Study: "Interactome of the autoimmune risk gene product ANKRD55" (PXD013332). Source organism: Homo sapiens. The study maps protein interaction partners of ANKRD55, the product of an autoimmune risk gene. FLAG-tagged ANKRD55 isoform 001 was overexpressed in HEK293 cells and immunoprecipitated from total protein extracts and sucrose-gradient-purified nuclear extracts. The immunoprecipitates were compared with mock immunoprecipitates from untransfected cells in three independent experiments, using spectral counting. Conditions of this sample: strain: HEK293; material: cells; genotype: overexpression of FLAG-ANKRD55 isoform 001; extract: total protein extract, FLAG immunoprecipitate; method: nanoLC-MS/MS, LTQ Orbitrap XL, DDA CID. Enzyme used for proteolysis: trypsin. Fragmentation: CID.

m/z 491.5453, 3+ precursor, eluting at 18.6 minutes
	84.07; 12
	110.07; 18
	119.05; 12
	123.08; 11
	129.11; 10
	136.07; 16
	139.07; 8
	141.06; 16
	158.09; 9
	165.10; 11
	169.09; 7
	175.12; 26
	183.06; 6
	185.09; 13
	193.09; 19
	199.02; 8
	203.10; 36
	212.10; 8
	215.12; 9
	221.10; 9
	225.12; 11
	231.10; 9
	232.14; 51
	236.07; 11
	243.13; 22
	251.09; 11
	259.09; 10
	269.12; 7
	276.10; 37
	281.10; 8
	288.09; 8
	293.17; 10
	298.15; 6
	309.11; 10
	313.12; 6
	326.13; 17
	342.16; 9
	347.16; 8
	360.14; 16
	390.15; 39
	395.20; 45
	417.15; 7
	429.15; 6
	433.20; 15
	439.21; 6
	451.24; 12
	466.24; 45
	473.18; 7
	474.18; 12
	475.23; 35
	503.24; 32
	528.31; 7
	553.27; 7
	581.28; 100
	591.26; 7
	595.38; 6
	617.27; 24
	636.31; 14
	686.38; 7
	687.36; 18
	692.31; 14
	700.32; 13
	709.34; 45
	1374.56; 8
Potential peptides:
- M[Oxidation]GANINM[Oxidation]QDAYGR (99%)
Theoretical neutral mass: 1471.6184 Da
Mass error: -2.9 ppm
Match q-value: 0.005
From protein: Ankyrin repeat domain-containing protein 55 (ANKRD55, Q3KP44)
Location: 83-95
Organism: Homo sapiens
Observed mass: 1471.614 Da
Stretches of unproven order: M1-A3, I5-N6
Interpreted peaks:
136.07 → imm. Y
158.09 → y1-NH3+
175.12 → y1+
212.10 → b3-CH4SO+
232.14 → y2+
276.10 → b3+
390.15 → b4+
395.20 → y3+
466.24 → y4+
553.27 → b6-CH4SO+
581.28 → y5+
617.27 → b6+
692.31 → y6-NH3+
709.34 → y6+